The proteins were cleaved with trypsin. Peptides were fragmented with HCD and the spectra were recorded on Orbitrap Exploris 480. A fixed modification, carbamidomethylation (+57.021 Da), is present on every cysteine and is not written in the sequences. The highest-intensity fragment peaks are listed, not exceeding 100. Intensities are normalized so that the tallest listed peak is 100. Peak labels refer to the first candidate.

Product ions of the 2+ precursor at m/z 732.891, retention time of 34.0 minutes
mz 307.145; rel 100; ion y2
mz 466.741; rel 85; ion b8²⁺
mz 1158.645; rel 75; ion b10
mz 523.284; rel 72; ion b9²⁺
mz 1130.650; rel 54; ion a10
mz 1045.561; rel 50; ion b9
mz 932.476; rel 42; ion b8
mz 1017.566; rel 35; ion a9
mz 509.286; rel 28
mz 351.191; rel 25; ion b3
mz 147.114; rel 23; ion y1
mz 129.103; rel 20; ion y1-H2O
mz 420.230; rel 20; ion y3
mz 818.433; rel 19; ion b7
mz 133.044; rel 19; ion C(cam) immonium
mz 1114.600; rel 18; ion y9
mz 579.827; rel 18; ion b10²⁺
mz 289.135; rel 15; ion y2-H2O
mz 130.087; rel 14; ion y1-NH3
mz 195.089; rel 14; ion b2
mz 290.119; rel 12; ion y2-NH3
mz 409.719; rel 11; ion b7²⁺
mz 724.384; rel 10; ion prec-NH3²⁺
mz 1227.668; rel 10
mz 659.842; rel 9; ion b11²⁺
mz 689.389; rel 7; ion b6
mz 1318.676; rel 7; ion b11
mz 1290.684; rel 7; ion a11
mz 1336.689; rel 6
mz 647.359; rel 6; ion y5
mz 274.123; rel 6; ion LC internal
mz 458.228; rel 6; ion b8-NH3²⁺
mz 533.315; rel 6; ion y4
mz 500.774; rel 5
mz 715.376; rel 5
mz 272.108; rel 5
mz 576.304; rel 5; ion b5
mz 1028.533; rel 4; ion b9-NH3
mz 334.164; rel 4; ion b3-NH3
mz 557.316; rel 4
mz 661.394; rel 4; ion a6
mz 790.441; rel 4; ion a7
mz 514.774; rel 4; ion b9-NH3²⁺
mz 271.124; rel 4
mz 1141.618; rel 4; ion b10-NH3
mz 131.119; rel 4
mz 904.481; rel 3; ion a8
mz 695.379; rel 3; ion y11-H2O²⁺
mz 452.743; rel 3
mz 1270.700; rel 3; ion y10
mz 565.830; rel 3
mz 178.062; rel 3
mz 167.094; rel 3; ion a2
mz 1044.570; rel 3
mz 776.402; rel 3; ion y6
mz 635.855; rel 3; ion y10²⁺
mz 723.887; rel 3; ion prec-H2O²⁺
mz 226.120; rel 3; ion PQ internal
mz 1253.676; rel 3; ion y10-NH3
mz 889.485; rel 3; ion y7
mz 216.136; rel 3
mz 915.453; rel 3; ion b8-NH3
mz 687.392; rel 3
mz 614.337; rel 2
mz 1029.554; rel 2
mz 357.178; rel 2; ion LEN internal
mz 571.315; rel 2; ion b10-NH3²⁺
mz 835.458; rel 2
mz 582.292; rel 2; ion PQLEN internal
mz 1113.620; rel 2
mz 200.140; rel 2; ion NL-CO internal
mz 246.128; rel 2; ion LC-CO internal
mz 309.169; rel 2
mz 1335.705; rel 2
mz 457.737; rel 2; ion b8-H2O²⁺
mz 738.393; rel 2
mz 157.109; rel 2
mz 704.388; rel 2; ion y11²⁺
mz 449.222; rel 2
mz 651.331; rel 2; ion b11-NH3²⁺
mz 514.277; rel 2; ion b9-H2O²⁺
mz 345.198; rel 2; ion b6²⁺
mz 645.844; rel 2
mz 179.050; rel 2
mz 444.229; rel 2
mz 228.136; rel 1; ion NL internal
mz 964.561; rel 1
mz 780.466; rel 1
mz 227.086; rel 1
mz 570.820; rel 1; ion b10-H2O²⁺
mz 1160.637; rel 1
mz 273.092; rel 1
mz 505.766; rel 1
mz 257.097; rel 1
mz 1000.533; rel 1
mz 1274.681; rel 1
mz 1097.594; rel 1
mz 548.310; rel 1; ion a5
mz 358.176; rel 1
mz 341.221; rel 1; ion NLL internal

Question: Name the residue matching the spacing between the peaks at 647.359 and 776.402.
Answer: A difference of 129.043 is observed; it matches glutamate (E), residue mass 129.043.

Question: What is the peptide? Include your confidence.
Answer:
1. GHRPQLENLLCK: 99%

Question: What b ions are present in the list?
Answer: b2, b3, b5, b6, b7, b8, b9, b10 and b11.